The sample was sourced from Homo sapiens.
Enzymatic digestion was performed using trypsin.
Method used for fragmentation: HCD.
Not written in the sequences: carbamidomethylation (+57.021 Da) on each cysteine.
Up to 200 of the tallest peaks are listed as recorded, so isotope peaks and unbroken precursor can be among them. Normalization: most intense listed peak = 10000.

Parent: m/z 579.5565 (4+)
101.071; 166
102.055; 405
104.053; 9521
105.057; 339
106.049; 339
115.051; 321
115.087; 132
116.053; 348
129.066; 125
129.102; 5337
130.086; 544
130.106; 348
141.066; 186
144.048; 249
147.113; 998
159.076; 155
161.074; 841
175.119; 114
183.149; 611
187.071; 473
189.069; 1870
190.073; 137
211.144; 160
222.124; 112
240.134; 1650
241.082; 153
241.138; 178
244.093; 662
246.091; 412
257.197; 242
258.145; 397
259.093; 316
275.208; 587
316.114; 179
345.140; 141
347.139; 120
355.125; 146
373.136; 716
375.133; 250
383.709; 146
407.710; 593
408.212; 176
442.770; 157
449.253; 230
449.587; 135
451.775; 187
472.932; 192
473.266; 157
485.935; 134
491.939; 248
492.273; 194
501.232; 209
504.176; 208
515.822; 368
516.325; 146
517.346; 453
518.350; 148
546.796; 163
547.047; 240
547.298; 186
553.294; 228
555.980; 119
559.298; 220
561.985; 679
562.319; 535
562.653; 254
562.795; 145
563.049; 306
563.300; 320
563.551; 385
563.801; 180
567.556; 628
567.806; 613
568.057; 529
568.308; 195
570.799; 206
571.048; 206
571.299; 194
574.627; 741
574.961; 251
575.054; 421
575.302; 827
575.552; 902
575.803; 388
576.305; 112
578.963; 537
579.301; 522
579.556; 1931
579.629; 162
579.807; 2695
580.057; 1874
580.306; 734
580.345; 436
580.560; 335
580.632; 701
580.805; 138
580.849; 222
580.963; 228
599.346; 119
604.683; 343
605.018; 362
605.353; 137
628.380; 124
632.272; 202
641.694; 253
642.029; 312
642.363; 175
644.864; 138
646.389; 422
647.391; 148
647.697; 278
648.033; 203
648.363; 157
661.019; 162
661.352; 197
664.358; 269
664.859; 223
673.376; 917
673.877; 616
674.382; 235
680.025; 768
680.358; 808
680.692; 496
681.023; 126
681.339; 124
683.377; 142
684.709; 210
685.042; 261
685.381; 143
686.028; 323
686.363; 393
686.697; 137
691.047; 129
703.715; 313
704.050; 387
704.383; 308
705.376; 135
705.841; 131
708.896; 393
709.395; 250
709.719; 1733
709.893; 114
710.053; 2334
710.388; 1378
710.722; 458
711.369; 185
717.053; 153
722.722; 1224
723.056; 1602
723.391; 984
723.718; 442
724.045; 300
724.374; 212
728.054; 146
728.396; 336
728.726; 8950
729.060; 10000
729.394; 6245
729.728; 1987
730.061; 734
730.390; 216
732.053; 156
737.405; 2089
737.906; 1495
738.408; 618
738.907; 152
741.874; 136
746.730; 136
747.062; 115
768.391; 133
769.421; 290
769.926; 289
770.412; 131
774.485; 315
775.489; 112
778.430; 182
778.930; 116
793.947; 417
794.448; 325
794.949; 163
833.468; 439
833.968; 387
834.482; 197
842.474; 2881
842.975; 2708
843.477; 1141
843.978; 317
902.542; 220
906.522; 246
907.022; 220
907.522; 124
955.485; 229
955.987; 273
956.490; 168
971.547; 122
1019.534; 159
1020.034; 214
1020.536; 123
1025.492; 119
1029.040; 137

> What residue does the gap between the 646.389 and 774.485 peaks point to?
Between the peaks lies a gap of 128.096, matching lysine (K), for which the residue mass is 128.095.

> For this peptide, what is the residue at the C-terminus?
Lysine, K.

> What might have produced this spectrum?
MGGEEKPIGAGEEKQKEGGKKK
Estimated confidence: very high, 99%

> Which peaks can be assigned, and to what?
{"729.060": "y21+++ iso1", "104.053": "immonium M", "728.726": "y21+++", "729.394": "y21+++ iso2", "129.102": "y1-H2O", "842.474": "y16++", "842.975": "y16++ iso1", "579.807": "p++++ iso1", "710.053": "y20+++ iso1", "737.405": "y14++", "729.728": "y21+++ iso3", "579.556": "p++++", "580.057": "p++++ iso2", "189.069": "b2", "709.719": "y20+++", "240.134": "int. EK-H2O", "737.906": "y14++ iso1", "710.388": "y20+++ iso2", "843.477": "y16++ iso2", "147.113": "y1", "673.376": "y12++", "575.552": "p-NH3++++ iso1", "161.074": "a2", "575.302": "p-NH3++++", "580.306": "p++++ iso3", "373.136": "int. GGEE", "561.985": "y16+++", "244.093": "int. GGE", "738.408": "y14++ iso2", "673.877": "y12++ iso1", "183.149": "int. PI-CO", "275.208": "y2", "130.086": "y1-NH3", "562.319": "y16+++ iso1", "187.071": "int. GE", "710.722": "y20+++ iso3", "517.346": "y5", "833.468": "y16-H2O++", "646.389": "y6", "575.054": "p-H2O++++", "793.947": "y15++", "246.091": "b3", "102.055": "immonium E", "258.145": "int. EK", "708.896": "y13++", "575.803": "p-NH3++++ iso2", "833.968": "y16-H2O++ iso1", "515.822": "y9++", "605.018": "y17+++ iso1", "130.106": "y1-H2O iso1", "604.683": "y17+++", "105.057": "immonium M iso1", "728.396": "y14-H2O++", "794.448": "y15++ iso1", "115.051": "int. GG", "843.978": "y16++ iso3", "259.093": "int. EE", "774.485": "y7", "647.697": "y18+++", "562.653": "y16+++ iso2", "709.395": "y13++ iso1", "375.133": "b4", "491.939": "y14+++", "906.522": "y17++", "257.197": "y2-H2O", "547.047": "y21++++ iso1", "674.382": "y12++ iso2", "449.253": "y12+++", "902.542": "y8", "907.022": "y17++ iso1", "504.176": "b5", "648.033": "y18+++ iso1", "632.272": "b6", "492.273": "y14+++ iso1", "472.932": "y13+++", "451.775": "y8++", "547.298": "y21++++ iso2", "316.114": "int. GEE", "241.138": "int. EK-H2O iso1", "101.071": "immonium Q", "546.796": "y21++++", "794.949": "y15++ iso2", "211.144": "int. PI", "442.770": "y8-H2O++", "473.266": "y13+++ iso1", "648.363": "y18+++ iso2", "159.076": "int. GE-CO", "241.082": "int. EE-H2O", "738.907": "y14++ iso3", "518.350": "y5 iso1", "647.391": "y6 iso1", "516.325": "y9++ iso1", "644.864": "y11++", "190.073": "b2 iso1", "605.353": "y17+++ iso2", "449.587": "y12+++ iso1", "129.066": "int. GA", "628.380": "y6-H2O", "907.522": "y17++ iso2", "347.139": "a4", "709.893": "y13++ iso2", "775.489": "y7 iso1"}